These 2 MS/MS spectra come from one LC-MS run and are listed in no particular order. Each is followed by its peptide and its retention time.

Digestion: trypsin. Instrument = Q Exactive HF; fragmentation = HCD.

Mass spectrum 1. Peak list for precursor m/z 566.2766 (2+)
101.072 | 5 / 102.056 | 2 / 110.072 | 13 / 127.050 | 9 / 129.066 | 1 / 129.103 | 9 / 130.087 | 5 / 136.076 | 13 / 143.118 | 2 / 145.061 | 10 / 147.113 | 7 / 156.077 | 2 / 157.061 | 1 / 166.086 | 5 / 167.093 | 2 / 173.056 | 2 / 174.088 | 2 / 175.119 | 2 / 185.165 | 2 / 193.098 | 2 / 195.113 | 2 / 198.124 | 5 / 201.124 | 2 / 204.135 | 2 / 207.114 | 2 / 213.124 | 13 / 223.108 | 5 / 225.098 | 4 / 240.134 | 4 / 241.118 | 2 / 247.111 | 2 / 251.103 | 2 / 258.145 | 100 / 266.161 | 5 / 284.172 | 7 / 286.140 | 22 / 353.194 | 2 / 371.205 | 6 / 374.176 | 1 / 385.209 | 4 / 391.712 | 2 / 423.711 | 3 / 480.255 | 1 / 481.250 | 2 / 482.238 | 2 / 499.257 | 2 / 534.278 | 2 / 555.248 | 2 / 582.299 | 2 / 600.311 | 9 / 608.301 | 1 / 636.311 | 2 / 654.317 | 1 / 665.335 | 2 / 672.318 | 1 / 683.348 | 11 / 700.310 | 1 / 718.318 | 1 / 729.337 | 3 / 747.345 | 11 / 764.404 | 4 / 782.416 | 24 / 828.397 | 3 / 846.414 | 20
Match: GDIVM(+15.99)TQSHK 99%
Identified fragments:
101.072 | 5 [imm(Q)] / 102.056 | 2 [none] / 110.072 | 13 [imm(H)] / 127.050 | 9 [none] / 129.066 | 1 [none] / 129.103 | 9 [y1-H2O] / 130.087 | 5 [y1-NH3] / 136.076 | 13 [none] / 143.118 | 2 [none] / 145.061 | 10 [a2] / 147.113 | 7 [y1] / 156.077 | 2 [none] / 157.061 | 1 [none] / 166.086 | 5 [none] / 167.093 | 2 [none] / 173.056 | 2 [b2] / 174.088 | 2 [none] / 175.119 | 2 [none] / 185.165 | 2 [none] / 193.098 | 2 [none] / 195.113 | 2 [none] / 198.124 | 5 [none] / 201.124 | 2 [none] / 204.135 | 2 [none] / 207.114 | 2 [none] / 213.124 | 13 [none] / 223.108 | 5 [none] / 225.098 | 4 [int SH] / 240.134 | 4 [none] / 241.118 | 2 [none] / 247.111 | 2 [int VM(+15.99)] / 251.103 | 2 [none] / 258.145 | 100 [a3] / 266.161 | 5 [y2-H2O] / 284.172 | 7 [y2] / 286.140 | 22 [b3] / 353.194 | 2 [y3-H2O] / 371.205 | 6 [y3] / 374.176 | 1 [y6++] / 385.209 | 4 [b4] / 391.712 | 2 [y7-CH4SO++] / 423.711 | 3 [y7++] / 480.255 | 1 [y8++] / 481.250 | 2 [y4-H2O] / 482.238 | 2 [y4-NH3] / 499.257 | 2 [none] / 534.278 | 2 [p-CH4SO++] / 555.248 | 2 [none] / 582.299 | 2 [y5-H2O] / 600.311 | 9 [y5] / 608.301 | 1 [none] / 636.311 | 2 [none] / 654.317 | 1 [none] / 665.335 | 2 [none] / 672.318 | 1 [none] / 683.348 | 11 [y6-CH4SO] / 700.310 | 1 [none] / 718.318 | 1 [none] / 729.337 | 3 [y6-H2O] / 747.345 | 11 [y6] / 764.404 | 4 [none] / 782.416 | 24 [y7-CH4SO] / 828.397 | 3 [y7-H2O] / 846.414 | 20 [y7]
Retention time: 10.9 min

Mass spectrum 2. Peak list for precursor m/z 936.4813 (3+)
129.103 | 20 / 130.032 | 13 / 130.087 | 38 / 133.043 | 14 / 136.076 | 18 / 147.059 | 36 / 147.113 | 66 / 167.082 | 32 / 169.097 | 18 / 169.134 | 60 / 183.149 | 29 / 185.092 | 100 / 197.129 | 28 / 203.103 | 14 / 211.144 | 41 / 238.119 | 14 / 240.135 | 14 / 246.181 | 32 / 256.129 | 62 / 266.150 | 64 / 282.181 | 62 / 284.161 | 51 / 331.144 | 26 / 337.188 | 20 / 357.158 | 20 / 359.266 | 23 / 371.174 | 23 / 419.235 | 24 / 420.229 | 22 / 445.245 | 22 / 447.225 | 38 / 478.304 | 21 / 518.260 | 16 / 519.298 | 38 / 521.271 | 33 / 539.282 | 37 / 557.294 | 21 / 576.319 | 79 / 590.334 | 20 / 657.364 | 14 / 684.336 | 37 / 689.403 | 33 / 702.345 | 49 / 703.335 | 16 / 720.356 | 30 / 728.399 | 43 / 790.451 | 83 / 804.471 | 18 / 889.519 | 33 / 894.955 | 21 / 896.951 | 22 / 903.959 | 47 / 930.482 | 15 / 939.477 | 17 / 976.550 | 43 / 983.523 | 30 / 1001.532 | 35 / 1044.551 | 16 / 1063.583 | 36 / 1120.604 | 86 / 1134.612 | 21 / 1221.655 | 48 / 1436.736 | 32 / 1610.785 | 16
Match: TTAPSVYPLAPVC(+71.04)GGTTGSSVTLGC(+57.02)LVK 90%
Identified fragments:
129.103 | 20 [y1-H2O] / 130.032 | 13 [none] / 130.087 | 38 [y1-NH3] / 133.043 | 14 [imm(C(cam))] / 136.076 | 18 [imm(Y)] / 147.059 | 36 [none] / 147.113 | 66 [y1] / 167.082 | 32 [none] / 169.097 | 18 [int AP] / 169.134 | 60 [int PV-CO] / 183.149 | 29 [int PL-CO] / 185.092 | 100 [b2-H2O] / 197.129 | 28 [int PV] / 203.103 | 14 [b2] / 211.144 | 41 [int PL] / 238.119 | 14 [none] / 240.135 | 14 [none] / 246.181 | 32 [y2] / 256.129 | 62 [b3-H2O] / 266.150 | 64 [int PSV-H2O] / 282.181 | 62 [int PLA] / 284.161 | 51 [int PSV] / 331.144 | 26 [int VC(+71.04)G] / 337.188 | 20 [none] / 357.158 | 20 [none] / 359.266 | 23 [y3] / 371.174 | 23 [int PVC(+71.04)] / 419.235 | 24 [none] / 420.229 | 22 [none] / 445.245 | 22 [int YPLA] / 447.225 | 38 [int PSVY] / 478.304 | 21 [int PLAPV] / 518.260 | 16 [none] / 519.298 | 38 [y4] / 521.271 | 33 [none] / 539.282 | 37 [b6-H2O] / 557.294 | 21 [b6] / 576.319 | 79 [y5] / 590.334 | 20 [none] / 657.364 | 14 [int PSVYPL] / 684.336 | 37 [none] / 689.403 | 33 [y6] / 702.345 | 49 [b7-H2O] / 703.335 | 16 [none] / 720.356 | 30 [b7] / 728.399 | 43 [none] / 790.451 | 83 [y7] / 804.471 | 18 [none] / 889.519 | 33 [y8] / 894.955 | 21 [y18-H2O++] / 896.951 | 22 [none] / 903.959 | 47 [y18++] / 930.482 | 15 [none] / 939.477 | 17 [y19++] / 976.550 | 43 [y9] / 983.523 | 30 [b10-H2O] / 1001.532 | 35 [b10] / 1044.551 | 16 [y21++] / 1063.583 | 36 [y10] / 1120.604 | 86 [y11] / 1134.612 | 21 [none] / 1221.655 | 48 [y12] / 1436.736 | 32 [y15] / 1610.785 | 16 [y16]
Retention time: 25.0 min